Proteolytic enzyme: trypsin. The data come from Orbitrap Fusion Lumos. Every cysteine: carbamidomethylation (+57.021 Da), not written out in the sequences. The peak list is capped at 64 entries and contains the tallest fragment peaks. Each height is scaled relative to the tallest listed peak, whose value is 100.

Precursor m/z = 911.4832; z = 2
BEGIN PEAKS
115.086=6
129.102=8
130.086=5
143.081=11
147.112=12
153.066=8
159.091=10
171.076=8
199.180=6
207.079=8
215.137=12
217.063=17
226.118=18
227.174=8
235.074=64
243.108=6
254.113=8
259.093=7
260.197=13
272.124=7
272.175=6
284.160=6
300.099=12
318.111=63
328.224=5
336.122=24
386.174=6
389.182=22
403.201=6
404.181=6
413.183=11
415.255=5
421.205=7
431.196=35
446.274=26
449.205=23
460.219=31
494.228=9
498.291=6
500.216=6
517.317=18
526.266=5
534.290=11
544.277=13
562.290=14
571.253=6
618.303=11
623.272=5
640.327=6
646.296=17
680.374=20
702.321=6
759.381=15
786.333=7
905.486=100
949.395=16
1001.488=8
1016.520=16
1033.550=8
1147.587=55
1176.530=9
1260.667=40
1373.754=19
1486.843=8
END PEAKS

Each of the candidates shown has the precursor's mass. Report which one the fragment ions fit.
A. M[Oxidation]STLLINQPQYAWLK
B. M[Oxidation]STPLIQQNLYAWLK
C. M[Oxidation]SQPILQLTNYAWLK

Candidate A, M[Oxidation]STLLINQPQYAWLK. Count of matched b and y ions: 15 for A, 8 for B and 6 for C.

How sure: 0.99
Identified fragments:
ion	m/z
y1	147.112
y2	260.197
y3	446.274
y4	517.317
y5	680.374
y7	905.486
y8	1033.550
y9	1147.587
y10	1260.667
y11	1373.754
y12	1486.843
b2	235.074
b3	336.122
b4	449.205
b5	562.290
y1-H2O	129.102
y1-NH3	130.086
y8-NH3	1016.520
b2-CH4SO	171.076
b2-H2O	217.063
b3-CH4SO	272.124
b3-H2O	318.111
b4-H2O	431.196
b5-CH4SO	498.291
b5-H2O	544.277
a2	207.079
a5	534.290
internal LL-CO	199.180
internal TL	215.137
internal QP	226.118
internal LL	227.174
internal NQ	243.108
internal TLL	328.224
internal PQY	389.182
internal STLL	415.255
internal PQYA	460.219
internal PQYAW	646.296
internal PQYAWL	759.381
imm W	159.091